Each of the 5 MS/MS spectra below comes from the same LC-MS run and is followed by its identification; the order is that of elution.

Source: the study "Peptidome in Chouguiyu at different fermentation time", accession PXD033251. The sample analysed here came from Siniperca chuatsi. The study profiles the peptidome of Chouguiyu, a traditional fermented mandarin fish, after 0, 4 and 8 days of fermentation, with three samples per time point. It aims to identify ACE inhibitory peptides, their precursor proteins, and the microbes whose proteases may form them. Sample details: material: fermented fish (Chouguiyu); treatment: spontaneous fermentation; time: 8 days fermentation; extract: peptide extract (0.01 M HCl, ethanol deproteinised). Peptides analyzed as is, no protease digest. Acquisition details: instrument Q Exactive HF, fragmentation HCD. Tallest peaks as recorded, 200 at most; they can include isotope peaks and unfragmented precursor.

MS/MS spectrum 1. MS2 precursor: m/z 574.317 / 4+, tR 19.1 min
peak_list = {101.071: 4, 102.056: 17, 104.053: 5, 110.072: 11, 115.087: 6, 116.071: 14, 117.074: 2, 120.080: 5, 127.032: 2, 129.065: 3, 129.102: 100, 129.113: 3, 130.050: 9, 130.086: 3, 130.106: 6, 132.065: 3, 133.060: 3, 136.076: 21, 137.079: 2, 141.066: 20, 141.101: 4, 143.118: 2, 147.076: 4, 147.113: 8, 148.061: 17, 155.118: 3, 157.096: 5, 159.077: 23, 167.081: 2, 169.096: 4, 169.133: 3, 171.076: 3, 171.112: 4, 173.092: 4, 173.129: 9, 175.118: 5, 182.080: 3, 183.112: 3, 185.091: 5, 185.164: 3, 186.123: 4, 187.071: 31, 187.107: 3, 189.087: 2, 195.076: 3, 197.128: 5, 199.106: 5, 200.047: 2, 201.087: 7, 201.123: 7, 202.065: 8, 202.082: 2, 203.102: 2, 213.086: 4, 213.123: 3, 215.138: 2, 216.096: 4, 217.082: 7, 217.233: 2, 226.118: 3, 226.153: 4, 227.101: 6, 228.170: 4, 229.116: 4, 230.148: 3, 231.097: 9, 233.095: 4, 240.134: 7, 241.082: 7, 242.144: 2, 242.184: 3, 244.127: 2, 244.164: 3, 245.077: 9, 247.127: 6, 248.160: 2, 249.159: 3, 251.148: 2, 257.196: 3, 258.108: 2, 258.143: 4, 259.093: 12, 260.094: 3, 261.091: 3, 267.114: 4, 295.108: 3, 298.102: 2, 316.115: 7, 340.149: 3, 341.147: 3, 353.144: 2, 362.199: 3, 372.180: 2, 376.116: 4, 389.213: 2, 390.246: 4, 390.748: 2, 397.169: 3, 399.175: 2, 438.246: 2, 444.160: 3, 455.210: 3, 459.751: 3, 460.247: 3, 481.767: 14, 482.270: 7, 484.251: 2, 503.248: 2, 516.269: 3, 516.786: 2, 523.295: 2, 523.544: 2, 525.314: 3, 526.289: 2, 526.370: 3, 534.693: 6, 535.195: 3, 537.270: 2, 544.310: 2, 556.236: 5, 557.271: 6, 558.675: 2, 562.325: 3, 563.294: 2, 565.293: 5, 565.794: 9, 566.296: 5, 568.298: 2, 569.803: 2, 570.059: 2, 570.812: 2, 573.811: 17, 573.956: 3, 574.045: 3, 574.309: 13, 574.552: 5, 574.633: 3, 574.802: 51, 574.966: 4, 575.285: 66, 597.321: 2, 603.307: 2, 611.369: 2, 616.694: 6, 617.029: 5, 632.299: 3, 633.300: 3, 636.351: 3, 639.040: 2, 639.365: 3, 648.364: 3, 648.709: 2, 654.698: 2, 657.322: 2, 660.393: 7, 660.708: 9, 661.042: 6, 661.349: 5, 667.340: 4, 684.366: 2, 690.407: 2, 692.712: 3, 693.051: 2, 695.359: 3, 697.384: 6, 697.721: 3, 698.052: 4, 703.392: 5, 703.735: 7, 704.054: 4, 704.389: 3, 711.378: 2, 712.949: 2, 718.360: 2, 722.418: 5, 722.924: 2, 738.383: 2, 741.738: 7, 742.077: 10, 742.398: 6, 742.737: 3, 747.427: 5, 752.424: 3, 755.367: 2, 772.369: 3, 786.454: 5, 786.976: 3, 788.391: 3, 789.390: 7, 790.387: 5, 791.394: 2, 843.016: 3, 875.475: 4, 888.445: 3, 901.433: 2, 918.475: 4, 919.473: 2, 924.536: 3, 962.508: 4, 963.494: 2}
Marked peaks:
y1: 148.061
y2: 247.127
y7: 661.349
y9: 918.475
y9++: 459.751
y14++: 722.418
y16++: 843.016
y17++: 924.536
y17+++: 616.694
y18+++: 660.393
y19+++: 703.392
y20+++: 741.738
b2: 187.071
b3: 316.115
y1-H2O: 130.050
y2-H2O: 229.116
y8-H2O: 772.369
b3-H2O: 298.102
a2: 159.077
parent-H2O++++: 569.803
parent-NH3++++: 570.059
parent++++: 574.309
int. DEM: 376.116
immonium E: 102.056
immonium M: 104.053
immonium Y: 136.076
immonium Y isotope: 137.079
y17+++ isotope: 617.029
y14++ isotope: 722.924
y20+++ isotope: 742.077
y9 isotope: 919.473
Candidate peptides:
1) ADEMYLKGKLVKKEGGKATVE, probability 0.90
Calculated mass: 2293.2352 Da
Share of listed intensity explained: 21%
Cleavages seen: 10 of 20
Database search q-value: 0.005

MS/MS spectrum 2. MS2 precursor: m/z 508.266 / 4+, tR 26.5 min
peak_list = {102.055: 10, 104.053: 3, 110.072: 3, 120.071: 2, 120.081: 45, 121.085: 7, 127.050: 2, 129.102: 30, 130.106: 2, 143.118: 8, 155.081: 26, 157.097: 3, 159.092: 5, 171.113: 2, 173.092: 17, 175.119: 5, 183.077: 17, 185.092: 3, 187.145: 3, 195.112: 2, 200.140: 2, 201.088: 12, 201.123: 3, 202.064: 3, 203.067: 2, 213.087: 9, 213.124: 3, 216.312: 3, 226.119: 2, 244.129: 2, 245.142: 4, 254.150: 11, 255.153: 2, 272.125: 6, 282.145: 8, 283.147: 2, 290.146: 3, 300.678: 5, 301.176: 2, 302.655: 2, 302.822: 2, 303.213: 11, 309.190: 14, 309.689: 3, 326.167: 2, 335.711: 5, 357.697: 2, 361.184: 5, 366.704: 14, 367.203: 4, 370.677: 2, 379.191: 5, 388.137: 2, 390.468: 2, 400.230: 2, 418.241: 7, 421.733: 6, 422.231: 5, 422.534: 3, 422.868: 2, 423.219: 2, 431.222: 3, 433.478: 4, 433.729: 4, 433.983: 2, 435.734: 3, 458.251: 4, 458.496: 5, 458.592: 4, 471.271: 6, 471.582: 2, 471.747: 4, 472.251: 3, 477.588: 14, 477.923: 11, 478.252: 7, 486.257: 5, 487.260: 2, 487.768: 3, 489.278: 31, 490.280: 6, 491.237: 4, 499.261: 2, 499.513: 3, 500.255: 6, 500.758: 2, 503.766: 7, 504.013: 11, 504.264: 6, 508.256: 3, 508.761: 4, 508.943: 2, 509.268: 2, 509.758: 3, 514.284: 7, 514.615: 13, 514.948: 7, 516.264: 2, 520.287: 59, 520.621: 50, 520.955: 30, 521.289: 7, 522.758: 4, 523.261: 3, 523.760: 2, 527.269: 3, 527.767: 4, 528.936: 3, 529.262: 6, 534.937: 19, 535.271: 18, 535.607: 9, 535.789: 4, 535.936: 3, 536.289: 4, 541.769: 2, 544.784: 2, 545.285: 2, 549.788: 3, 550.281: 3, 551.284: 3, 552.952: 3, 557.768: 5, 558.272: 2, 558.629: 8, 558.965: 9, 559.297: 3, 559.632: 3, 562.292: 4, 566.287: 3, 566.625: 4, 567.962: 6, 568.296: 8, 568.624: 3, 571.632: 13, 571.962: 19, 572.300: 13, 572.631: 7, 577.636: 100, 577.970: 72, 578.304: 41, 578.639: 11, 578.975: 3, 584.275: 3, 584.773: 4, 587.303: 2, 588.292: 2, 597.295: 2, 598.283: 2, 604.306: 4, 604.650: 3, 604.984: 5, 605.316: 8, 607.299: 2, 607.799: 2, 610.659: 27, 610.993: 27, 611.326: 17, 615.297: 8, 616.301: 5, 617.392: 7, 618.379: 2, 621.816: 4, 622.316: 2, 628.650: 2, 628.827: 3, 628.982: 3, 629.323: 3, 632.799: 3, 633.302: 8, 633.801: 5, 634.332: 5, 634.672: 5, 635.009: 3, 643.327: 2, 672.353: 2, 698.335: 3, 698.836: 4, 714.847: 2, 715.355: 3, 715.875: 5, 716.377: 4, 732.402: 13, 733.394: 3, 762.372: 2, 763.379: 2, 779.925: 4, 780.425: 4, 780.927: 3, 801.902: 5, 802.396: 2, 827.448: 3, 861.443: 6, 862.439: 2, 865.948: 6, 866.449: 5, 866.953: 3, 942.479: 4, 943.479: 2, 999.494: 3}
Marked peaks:
y2: 303.213
y3: 418.241
y4: 489.278
y4++: 245.142
y5++: 309.190
y6: 732.402
y6++: 366.704
y7: 861.443
y7++: 431.222
y8++: 487.768
y9++: 544.784
y12++: 779.925
y12+++: 520.287
y13+++: 558.629
y14++: 865.948
y14+++: 577.636
y14++++: 433.478
y15+++: 610.659
y16+++: 634.332
b2: 201.088
b8: 942.479
b8++: 471.747
b16+++: 628.650
y1-H2O: 129.102
y3-H2O: 400.230
y4-H2O: 471.271
y5-NH3++: 300.678
y6-H2O++: 357.697
y9-H2O++: 535.789
b2-H2O: 183.077
b3-H2O: 282.145
b12-H2O++: 698.335
a1: 102.055
a2: 173.092
parent-H2O++++: 503.766
parent-NH3++++: 504.013
int. AV-CO: 143.118
int. VG: 157.097
int. AV: 171.113
int. KA: 200.140
int. DK: 244.129
int. VGD: 272.125
int. IEDK: 486.257
immonium W: 159.092
y1-H2O isotope: 130.106
b3-H2O isotope: 283.147
y5-NH3++ isotope: 301.176
y5++ isotope: 309.689
y6++ isotope: 367.203
y14++++ isotope: 433.729
y14++++ 2nd isotope: 433.983
b8++ isotope: 472.251
int. IEDK isotope: 487.260
y4 isotope: 490.280
parent-NH3++++ isotope: 504.264
y12+++ isotope: 520.621
y12+++ 2nd isotope: 520.955
y12+++ 3rd isotope: 521.289
y9-H2O++ isotope: 536.289
y9++ isotope: 545.285
y13+++ isotope: 558.965
y13+++ 2nd isotope: 559.297
y13+++ 3rd isotope: 559.632
y14+++ isotope: 577.970
y14+++ 2nd isotope: 578.304
y14+++ 3rd isotope: 578.639
y15+++ isotope: 610.993
y15+++ 2nd isotope: 611.326
b16+++ isotope: 628.982
y16+++ isotope: 634.672
y16+++ 2nd isotope: 635.009
b12-H2O++ isotope: 698.836
y12++ isotope: 780.425
y12++ 2nd isotope: 780.927
y7 isotope: 862.439
y14++ isotope: 866.449
y14++ 2nd isotope: 866.953
b8 isotope: 943.479
Candidate peptides:
1) EAVGDWRKNIEDKADRK, probability 0.99
Calculated mass: 2029.0341 Da
Share of listed intensity explained: 58%
Cleavages seen: 14 of 16
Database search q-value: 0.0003

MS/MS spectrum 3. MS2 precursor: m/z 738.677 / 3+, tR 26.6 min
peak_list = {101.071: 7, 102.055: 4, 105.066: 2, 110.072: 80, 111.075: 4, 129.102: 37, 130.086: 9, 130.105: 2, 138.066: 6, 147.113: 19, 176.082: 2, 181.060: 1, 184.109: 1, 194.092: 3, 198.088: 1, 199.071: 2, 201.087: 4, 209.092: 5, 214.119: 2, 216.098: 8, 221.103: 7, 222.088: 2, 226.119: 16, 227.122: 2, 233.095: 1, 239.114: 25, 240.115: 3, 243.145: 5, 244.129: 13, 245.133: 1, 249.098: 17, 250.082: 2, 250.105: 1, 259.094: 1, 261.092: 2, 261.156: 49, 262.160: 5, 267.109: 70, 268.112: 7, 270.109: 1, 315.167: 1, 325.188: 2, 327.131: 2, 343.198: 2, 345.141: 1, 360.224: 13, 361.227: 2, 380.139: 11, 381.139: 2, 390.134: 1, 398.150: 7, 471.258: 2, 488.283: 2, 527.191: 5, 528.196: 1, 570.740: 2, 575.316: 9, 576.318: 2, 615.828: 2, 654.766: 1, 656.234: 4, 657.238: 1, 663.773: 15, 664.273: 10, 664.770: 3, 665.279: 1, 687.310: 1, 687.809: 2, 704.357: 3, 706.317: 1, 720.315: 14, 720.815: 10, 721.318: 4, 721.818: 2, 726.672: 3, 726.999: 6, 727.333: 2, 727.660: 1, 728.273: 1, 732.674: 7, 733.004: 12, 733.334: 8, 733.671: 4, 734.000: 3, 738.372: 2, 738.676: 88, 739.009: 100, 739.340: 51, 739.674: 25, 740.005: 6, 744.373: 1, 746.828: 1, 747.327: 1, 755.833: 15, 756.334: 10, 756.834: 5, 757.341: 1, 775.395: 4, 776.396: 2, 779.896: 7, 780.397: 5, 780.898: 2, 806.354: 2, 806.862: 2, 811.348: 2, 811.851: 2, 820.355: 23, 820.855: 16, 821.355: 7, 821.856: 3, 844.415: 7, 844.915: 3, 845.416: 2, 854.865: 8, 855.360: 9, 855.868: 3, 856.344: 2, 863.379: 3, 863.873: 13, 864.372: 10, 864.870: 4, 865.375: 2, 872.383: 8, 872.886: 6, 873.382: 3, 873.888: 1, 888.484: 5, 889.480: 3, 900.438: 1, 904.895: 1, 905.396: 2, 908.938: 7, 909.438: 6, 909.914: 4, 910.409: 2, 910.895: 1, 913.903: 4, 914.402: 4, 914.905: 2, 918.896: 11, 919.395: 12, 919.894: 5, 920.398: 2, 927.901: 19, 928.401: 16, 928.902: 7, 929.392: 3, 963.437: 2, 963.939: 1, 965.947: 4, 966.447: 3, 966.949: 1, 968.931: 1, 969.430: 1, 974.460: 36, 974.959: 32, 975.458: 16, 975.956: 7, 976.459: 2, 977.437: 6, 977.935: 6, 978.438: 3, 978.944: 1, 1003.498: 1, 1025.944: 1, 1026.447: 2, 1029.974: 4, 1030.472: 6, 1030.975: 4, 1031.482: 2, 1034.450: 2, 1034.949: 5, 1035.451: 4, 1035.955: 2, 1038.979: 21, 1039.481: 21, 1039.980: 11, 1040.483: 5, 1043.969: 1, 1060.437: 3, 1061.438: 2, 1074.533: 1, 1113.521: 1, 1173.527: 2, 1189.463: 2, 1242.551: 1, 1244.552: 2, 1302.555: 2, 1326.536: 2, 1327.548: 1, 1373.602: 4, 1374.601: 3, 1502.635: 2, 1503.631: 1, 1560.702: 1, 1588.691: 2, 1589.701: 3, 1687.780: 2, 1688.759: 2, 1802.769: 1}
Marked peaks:
y1: 147.113
y2: 261.156
y3: 360.224
y4: 488.283
y5: 575.316
y6: 704.357
y7: 775.395
y8: 888.484
y9: 1003.498
y11++: 615.828
y13++: 744.373
y14++: 779.896
y15++: 844.415
y16++: 908.938
y17++: 974.460
y18++: 1038.979
b2: 267.109
b3: 398.150
b4: 527.191
b5: 656.234
b9++: 570.740
b11: 1326.536
b11++: 663.773
b12++: 720.315
b13++: 755.833
b14++: 820.355
b15++: 863.873
b16++: 927.901
b17++: 977.437
b18++: 1034.450
y1-H2O: 129.102
y1-NH3: 130.086
y2-H2O: 243.145
y2-NH3: 244.129
y3-NH3: 343.198
y4-NH3: 471.258
y17-NH3++: 965.947
y18-H2O++: 1029.974
y18-NH3++: 1030.472
b2-H2O: 249.098
b3-H2O: 380.139
b11-H2O++: 654.766
b13-H2O++: 746.828
b13-NH3++: 747.327
b14-H2O++: 811.348
b15-H2O++: 854.865
b16-H2O++: 918.896
b18-NH3++: 1025.944
a2: 239.114
parent-H2O+++: 732.674
parent-NH3+++: 733.004
parent+++: 738.676
int. SQ-H2O: 198.088
int. EA: 201.087
int. VN: 214.119
int. SQ: 216.098
int. EM-CO: 233.095
int. EE: 259.094
int. EM: 261.092
int. SQV: 315.167
int. ESQ-H2O: 327.131
int. ESQ: 345.141
int. EME: 390.134
immonium Q: 101.071
immonium E: 102.055
immonium H: 110.072
immonium H isotope: 111.075
y1-H2O isotope: 130.105
a2 isotope: 240.115
y2-NH3 isotope: 245.133
y2 isotope: 262.160
b2 isotope: 268.112
y3 isotope: 361.227
b3-H2O isotope: 381.139
b4 isotope: 528.196
y5 isotope: 576.318
b5 isotope: 657.238
b11++ isotope: 664.273
b11++ 2nd isotope: 664.770
b12++ isotope: 720.815
b12++ 2nd isotope: 721.318
b12++ 3rd isotope: 721.818
parent-NH3+++ isotope: 733.334
parent-NH3+++ 2nd isotope: 733.671
parent-NH3+++ 3rd isotope: 734.000
parent+++ isotope: 739.009
parent+++ 2nd isotope: 739.340
parent+++ 3rd isotope: 739.674
b13++ isotope: 756.334
b13++ 2nd isotope: 756.834
b13++ 3rd isotope: 757.341
y7 isotope: 776.396
y14++ isotope: 780.397
y14++ 2nd isotope: 780.898
b14-H2O++ isotope: 811.851
b14++ isotope: 820.855
b14++ 2nd isotope: 821.355
b14++ 3rd isotope: 821.856
y15++ isotope: 844.915
y15++ 2nd isotope: 845.416
b15-H2O++ isotope: 855.360
b15-H2O++ 2nd isotope: 855.868
b15++ isotope: 864.372
b15++ 2nd isotope: 864.870
b15++ 3rd isotope: 865.375
y8 isotope: 889.480
y16++ isotope: 909.438
b16-H2O++ isotope: 919.395
b16-H2O++ 2nd isotope: 919.894
b16-H2O++ 3rd isotope: 920.398
b16++ isotope: 928.401
b16++ 2nd isotope: 928.902
y17-NH3++ isotope: 966.447
y17-NH3++ 2nd isotope: 966.949
y17++ isotope: 974.959
y17++ 2nd isotope: 975.458
y17++ 3rd isotope: 975.956
b17++ isotope: 977.935
b17++ 2nd isotope: 978.438
b17++ 3rd isotope: 978.944
b18-NH3++ isotope: 1026.447
y18-NH3++ isotope: 1030.975
y18-NH3++ 2nd isotope: 1031.482
b18++ isotope: 1034.949
b18++ 2nd isotope: 1035.451
b18++ 3rd isotope: 1035.955
y18++ isotope: 1039.481
y18++ 2nd isotope: 1039.980
y18++ 3rd isotope: 1040.483
b11 isotope: 1327.548
Candidate peptides:
1) HEMEEAQERADIAESQVNK, probability 0.99
Calculated mass: 2213.0019 Da
Share of listed intensity explained: 88%
Cleavages seen: 17 of 18
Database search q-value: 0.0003

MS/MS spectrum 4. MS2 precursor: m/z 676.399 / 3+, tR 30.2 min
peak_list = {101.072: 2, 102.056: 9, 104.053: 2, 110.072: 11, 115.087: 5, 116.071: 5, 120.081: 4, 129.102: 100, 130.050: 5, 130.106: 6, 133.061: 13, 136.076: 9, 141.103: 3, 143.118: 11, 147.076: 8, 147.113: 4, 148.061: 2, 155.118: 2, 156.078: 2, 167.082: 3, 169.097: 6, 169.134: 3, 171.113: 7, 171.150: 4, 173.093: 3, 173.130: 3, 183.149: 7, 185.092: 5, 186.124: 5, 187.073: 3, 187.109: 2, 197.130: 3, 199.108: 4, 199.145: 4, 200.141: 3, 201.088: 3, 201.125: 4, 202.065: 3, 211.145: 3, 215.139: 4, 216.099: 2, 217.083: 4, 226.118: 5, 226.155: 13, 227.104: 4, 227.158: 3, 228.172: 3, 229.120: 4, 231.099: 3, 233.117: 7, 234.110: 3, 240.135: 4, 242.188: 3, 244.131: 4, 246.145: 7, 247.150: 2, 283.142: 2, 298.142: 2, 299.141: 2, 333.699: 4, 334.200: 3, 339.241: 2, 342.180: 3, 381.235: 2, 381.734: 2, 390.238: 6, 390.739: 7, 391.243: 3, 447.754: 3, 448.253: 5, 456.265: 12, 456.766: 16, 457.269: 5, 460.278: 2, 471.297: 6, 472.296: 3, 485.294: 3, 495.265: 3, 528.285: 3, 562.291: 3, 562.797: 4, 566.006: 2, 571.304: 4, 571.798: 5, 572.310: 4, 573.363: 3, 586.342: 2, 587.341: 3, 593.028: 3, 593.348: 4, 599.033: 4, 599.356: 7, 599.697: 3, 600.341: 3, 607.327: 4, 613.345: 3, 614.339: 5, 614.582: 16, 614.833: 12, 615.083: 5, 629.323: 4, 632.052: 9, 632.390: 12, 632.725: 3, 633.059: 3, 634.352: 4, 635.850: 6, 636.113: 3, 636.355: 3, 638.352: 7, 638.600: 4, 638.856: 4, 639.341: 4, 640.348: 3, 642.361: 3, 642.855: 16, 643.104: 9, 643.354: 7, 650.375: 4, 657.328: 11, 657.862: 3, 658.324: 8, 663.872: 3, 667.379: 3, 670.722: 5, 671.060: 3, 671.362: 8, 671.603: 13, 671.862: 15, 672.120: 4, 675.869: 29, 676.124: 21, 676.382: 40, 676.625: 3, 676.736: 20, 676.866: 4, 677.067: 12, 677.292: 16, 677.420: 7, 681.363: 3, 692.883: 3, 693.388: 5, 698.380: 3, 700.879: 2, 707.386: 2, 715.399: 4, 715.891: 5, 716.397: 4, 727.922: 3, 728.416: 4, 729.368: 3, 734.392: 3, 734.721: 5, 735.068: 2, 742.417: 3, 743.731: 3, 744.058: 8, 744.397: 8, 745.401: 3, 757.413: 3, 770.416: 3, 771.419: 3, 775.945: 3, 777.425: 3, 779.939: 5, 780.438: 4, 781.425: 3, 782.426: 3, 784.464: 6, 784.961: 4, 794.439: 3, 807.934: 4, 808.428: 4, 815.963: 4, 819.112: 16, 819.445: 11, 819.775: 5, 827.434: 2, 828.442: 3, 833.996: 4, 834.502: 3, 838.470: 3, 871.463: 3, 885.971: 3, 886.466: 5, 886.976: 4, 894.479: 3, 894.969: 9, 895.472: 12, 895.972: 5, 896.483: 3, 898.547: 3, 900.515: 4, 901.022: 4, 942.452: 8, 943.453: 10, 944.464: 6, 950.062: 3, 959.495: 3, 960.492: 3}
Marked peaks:
y2: 233.117
y4: 460.278
y5: 573.363
y16++: 900.515
y17++: 950.062
b2: 228.172
b6: 599.356
b9++: 485.294
b11++: 607.327
b12++: 663.872
b13++: 727.922
b14++: 784.464
y11-NH3++: 642.361
b2-NH3: 211.145
b14-NH3++: 775.945
parent-NH3+++: 670.722
immonium E: 102.056
parent-NH3+++ isotope: 671.060
b14++ isotope: 784.961
y16++ isotope: 901.022
Candidate peptides:
1) KVGKADKEIEDLKIKVVD, probability 0.90
Calculated mass: 2026.1674 Da
Share of listed intensity explained: 7%
Cleavages seen: 9 of 17
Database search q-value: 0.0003

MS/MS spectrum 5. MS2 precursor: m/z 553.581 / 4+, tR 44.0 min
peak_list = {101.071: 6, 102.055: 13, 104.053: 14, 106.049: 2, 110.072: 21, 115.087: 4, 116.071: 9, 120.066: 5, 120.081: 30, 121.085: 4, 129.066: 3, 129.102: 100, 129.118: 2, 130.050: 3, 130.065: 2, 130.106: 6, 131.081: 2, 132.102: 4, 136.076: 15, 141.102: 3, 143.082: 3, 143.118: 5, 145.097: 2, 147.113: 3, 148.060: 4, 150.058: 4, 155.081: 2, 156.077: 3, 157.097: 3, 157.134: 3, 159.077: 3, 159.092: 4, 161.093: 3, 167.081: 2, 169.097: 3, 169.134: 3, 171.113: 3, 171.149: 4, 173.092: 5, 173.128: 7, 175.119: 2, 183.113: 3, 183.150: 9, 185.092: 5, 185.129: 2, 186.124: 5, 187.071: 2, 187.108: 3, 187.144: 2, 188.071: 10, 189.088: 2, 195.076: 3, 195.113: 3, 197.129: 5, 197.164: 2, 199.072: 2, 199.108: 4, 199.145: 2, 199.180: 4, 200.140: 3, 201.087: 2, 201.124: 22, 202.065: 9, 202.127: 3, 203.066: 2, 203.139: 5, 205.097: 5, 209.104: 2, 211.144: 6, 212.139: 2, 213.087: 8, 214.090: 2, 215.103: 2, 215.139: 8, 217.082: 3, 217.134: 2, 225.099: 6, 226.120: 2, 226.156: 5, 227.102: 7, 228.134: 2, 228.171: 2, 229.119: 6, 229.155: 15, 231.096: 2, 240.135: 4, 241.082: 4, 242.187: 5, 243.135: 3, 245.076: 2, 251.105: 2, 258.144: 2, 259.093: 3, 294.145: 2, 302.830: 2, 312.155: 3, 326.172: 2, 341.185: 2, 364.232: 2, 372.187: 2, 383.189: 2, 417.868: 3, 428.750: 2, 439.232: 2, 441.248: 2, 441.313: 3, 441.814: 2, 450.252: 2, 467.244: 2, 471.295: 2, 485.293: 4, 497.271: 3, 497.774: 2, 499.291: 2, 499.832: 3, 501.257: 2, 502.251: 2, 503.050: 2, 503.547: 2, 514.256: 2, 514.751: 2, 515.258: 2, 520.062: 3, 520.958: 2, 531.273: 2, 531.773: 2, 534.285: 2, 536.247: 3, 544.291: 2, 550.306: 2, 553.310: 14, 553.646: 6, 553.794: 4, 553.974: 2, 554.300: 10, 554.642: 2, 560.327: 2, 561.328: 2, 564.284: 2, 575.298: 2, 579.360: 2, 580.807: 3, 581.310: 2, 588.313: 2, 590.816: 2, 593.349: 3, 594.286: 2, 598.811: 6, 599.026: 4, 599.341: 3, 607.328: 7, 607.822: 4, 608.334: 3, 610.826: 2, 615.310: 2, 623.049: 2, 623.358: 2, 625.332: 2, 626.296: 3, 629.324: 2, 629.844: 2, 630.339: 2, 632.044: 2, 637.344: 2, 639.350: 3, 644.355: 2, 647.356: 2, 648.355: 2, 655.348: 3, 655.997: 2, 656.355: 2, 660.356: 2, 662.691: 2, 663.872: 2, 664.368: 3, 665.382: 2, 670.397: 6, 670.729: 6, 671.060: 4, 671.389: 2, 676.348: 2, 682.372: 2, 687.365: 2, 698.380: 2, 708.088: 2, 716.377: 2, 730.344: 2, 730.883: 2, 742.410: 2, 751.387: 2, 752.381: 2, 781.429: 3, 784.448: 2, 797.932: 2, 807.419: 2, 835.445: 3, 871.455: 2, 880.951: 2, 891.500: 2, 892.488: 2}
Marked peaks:
y2: 203.139
y9++: 499.832
b2: 228.171
b6: 599.341
b7++: 364.232
b8++: 428.750
b9++: 485.293
b11++: 607.328
b12++: 663.872
b14++: 784.448
b16+++: 599.026
b17+++: 632.044
b18+++: 670.397
b19+++: 708.088
y2-H2O: 185.129
y16-NH3++: 891.500
b2-NH3: 211.144
b11-NH3++: 598.811
b12-NH3++: 655.348
immonium E: 102.055
b12++ isotope: 664.368
b18+++ isotope: 670.729
b18+++ 2nd isotope: 671.060
b18+++ 3rd isotope: 671.389
Candidate peptides:
1) KVGKADKEIEDLKIKVVDLA, probability 0.90
Calculated mass: 2210.2886 Da
Share of listed intensity explained: 11%
Cleavages seen: 12 of 19
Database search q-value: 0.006